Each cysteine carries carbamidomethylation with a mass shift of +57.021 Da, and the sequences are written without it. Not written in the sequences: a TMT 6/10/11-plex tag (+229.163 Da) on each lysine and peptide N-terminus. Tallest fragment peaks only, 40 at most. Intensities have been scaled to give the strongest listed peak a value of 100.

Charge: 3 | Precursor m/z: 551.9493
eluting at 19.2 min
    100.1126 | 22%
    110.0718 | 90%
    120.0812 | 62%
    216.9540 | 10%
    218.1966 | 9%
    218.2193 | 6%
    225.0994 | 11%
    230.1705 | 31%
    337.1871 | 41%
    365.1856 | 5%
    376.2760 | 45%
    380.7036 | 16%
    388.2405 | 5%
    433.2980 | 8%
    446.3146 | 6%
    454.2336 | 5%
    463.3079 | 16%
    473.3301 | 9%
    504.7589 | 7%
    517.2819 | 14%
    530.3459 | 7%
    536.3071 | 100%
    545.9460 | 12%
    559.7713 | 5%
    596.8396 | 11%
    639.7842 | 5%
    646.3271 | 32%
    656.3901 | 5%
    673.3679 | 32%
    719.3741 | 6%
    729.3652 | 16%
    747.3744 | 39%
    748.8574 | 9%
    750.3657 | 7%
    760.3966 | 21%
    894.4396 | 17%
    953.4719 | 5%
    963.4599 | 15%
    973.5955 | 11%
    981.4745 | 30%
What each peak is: 110.07 (immonium H), 120.08 (immonium F), 225.10 (int SH), 230.17 (tag ion), 337.19 (y3^2+), 376.28 (y1), 380.70 (y4^2+), 388.24 (b2), 454.23 (y5^2+), 504.76 (y6^2+), 517.28 (b3), 536.31 (y2), 545.95 (parent-H2O^3+), 559.77 (b8^2+), 639.78 (b9^2+), 646.33 (b4), 673.37 (y3), 719.37 (a5), 729.37 (b5-H2O), 747.37 (b5), 760.40 (y4), 894.44 (b6), 963.46 (b7-H2O), 981.47 (b7)
Leading candidate: SAEETFSHCK
Estimated probability: 99%
Elemental formula: C65[13C]8H114N16[15N]2O23S
Monoisotopic mass: 1652.8234 Da
Precursor error: +1.6 ppm
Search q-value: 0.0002
Precursor neutral mass: 1652.826 Da
Residues the ladder does not order: S1-A2

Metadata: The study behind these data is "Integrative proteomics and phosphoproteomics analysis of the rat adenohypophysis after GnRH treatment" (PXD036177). Sample species: Rattus norvegicus. Sample details: material: adenohypophysis; multiplexed conditions: negative control and GnRH (gonadorelin) treated. The sample was digested using trypsin. Fragment spectra were generated by HCD and measured on Q Exactive HF.